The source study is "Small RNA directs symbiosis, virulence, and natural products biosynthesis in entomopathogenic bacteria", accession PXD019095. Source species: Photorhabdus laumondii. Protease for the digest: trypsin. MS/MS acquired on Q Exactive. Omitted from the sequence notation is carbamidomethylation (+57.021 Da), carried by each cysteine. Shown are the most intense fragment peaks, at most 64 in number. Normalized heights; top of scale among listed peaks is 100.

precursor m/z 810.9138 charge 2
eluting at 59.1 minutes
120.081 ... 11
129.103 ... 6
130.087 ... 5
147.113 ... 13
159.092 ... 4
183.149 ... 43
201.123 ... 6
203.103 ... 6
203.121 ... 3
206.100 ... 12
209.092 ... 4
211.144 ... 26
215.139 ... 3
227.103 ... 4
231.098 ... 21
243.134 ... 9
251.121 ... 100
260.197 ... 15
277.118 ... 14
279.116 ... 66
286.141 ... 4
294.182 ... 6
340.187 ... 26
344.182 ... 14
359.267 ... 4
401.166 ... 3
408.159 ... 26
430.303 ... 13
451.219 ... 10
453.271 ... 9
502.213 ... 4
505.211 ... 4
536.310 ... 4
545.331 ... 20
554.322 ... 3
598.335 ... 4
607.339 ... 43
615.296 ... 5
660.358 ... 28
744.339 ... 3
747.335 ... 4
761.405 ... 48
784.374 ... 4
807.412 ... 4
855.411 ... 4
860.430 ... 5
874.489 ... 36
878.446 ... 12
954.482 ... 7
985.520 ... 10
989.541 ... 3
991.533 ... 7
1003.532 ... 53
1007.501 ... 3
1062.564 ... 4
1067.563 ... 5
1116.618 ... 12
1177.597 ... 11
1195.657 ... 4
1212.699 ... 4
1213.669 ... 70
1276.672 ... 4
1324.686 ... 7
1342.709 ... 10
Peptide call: MFEPIELTN[Deamidated]DAVIK
How sure: very high, 99%
Elemental formula: C73H117N15O24S
Precursor error: +0.9 ppm
Cleavages seen: 12 of 13
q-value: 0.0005
Protein match: Cell division protein FtsZ (ftsZ, A0A6L9JQG4)
Residues: 1-14
Precursor neutral mass: 1619.813 Da
Assignments:
immonium F	120.081
y1-18	129.103
y1-17	130.087
y1	147.113
internal PI-28	183.149
internal EP-18	209.092
internal PI	211.144
internal LT	215.139
internal EP	227.103
internal IE	243.134
a2	251.121
y2	260.197
internal FE	277.118
b2	279.116
internal DAV	286.141
internal EPI	340.187
internal ELT	344.182
y3	359.267
internal N[Deamidated]DAV	401.166
b3	408.159
y4	430.303
internal PIEL	453.271
b4	505.211
y5	545.331
internal PIELT	554.322
y11-18^2	598.335
y11^2	607.339
y6	660.358
b6	747.335
y7	761.405
b7	860.430
y8	874.489
y9-18	985.520
y9	1003.532
y10	1116.618
y11-18	1195.657
y11	1213.669
y12	1342.709